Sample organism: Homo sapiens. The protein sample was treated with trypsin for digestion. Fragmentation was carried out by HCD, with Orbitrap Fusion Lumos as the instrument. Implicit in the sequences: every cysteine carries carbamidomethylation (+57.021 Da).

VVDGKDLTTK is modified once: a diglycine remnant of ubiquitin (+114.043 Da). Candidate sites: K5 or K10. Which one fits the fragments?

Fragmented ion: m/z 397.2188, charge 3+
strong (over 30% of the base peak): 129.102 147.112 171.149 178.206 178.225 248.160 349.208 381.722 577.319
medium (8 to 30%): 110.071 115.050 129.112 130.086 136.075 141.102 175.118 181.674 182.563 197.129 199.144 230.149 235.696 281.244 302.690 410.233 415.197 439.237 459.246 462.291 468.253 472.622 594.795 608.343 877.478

The modification is on K5: VVDGK(gg)DLTTK. There is a fit between y1 at 147.112, y3 at 349.208 and y5 at 577.319 and K5, and none between y1 at 147.112, y3 at 349.208 and y5 at 577.319 and K10.

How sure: 0.99
Ion assignments: 147.112 (y1), 248.160 (y2), 349.208 (y3), 462.291 (y4), 577.319 (y5), 410.233 (y6^2), 199.144 (b2), 129.102 (y1-H2O), 130.086 (y1-NH3), 230.149 (y2-H2O), 171.149 (a2)